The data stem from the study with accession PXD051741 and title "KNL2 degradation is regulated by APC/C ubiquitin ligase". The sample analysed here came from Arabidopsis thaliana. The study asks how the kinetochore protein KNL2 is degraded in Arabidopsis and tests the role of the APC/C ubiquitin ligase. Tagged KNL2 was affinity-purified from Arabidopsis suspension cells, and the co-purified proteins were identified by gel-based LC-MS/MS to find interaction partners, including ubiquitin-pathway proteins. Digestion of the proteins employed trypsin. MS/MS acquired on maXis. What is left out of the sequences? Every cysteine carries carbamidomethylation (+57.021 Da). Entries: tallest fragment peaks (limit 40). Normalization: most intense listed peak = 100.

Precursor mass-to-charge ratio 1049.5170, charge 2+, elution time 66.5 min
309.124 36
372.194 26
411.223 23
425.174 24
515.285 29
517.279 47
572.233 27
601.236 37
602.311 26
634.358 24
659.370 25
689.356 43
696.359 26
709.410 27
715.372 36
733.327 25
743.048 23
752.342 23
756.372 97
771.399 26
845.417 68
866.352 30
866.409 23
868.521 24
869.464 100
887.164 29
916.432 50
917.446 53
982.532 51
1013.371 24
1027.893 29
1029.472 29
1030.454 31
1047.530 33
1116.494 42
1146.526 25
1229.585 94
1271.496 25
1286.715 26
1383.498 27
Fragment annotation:
mz,ion
517.28,y4
866.41,y7 +GYE
1029.47,y8 +Y
1116.49,y9 +S
1229.59,y10 +L
756.37,b7
869.46,b8 +L
982.53,b9 +L
Peptide candidates:
* VLDEADLLLSYGYEDNLR (prob. 85%)
Mass error: -3.4 ppm
Intensity explained: 33%
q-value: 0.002
Termini: one end was not made by the enzyme